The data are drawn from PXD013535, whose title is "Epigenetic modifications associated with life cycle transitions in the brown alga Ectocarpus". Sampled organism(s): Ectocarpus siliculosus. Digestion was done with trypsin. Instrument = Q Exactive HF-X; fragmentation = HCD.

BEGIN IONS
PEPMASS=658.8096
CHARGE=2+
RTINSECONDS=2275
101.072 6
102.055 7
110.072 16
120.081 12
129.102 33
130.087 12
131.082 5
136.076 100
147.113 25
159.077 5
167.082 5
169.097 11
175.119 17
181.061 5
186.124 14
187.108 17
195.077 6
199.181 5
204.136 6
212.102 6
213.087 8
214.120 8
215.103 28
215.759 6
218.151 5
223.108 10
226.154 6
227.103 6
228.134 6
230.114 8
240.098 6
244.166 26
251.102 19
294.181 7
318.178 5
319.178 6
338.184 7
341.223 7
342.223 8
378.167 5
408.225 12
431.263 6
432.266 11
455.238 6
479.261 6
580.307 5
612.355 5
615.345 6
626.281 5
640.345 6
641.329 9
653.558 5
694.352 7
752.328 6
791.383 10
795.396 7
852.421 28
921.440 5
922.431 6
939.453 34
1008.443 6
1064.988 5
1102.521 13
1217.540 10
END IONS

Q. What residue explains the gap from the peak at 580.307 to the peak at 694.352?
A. The two peaks differ by 114.045; this matches asparagine (N), residue mass 114.043.

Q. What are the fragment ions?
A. 147.113 is y1+, 294.181 is y2+, 408.225 is y3+, 479.261 is y4+, 580.307 is y5+, 694.352 is y6+, 795.396 is y7+, 852.421 is y8+, 939.453 is y9+, 1102.521 is y10+, 1217.540 is y11+, 215.103 is b2+, 378.167 is b3+, 129.102 is y1-H2O+, 130.087 is y1-NH3+, 921.440 is y9-H2O+, 922.431 is y9-NH3+, 187.108 is a2+, 131.082 is internal-GT-CO, 159.077 is internal-GT, 223.108 is internal-YS-CO, 251.102 is internal-YS, 120.081 is immonium F, 136.076 is immonium Y

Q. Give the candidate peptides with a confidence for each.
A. VN(+0.98)YSGTNTANFK (confidence 0.98)

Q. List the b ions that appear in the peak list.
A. b2 and b3.

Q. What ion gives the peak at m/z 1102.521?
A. The ion y10+ gives the peak at m/z 1102.521; it corresponds to the last 10 residues (YSGTNTANFK), charge 1+.

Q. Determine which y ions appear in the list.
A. y1, y2, y3, y4, y5, y6, y7, y8, y9, y10 and y11.